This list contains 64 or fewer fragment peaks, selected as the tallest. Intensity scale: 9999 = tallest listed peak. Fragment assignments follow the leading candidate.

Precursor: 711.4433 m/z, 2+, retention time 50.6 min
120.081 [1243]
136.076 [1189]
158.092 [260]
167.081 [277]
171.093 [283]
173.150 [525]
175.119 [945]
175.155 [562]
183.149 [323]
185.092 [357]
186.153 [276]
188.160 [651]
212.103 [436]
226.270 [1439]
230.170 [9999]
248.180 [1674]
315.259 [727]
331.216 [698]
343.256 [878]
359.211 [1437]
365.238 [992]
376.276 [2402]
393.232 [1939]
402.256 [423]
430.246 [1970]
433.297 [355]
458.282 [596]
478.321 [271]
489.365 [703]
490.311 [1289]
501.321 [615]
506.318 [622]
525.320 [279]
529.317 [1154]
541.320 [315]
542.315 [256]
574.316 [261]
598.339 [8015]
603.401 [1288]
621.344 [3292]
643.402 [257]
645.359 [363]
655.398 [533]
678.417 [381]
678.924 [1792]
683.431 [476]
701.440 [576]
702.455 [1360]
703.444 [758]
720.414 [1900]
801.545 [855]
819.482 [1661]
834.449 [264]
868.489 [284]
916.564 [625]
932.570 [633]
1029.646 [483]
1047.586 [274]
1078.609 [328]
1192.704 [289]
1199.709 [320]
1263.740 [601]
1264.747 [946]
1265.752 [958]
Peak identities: 376.276 y1; 490.311 y2; 603.401 y3; 801.545 y5; 916.564 y6; 1029.646 y7; 393.232 b1; 506.318 b2; 621.344 b3; 720.414 b4; 819.482 b5; 932.570 b6; 365.238 a1; 478.321 a2; 136.076 imm(Y); 230.170 tag ion
Call: [TMT6plex]-YIDVVINK[TMT6plex]
Estimated confidence: 99%
Elemental formula: C61[13C]8H114N12[15N]2O17
Mass error: +1.8 ppm
Matched intensity: 43%
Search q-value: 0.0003
Protein match: KH domain-containing, RNA-binding, signal transduction-associated protein 3 (KHDRBS3, O75525)
Residues: 45-52
Protein's organism: Homo sapiens

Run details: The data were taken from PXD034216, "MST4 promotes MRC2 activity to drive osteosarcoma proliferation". The sample was obtained from Homo sapiens. Conditions of this sample: strain: SaOS-2; material: osteosarcoma cells; tmt mix: MST4 overexpression and empty vector control, three replicates each. The digest was prepared with trypsin. Run on Orbitrap Fusion, fragmented with HCD.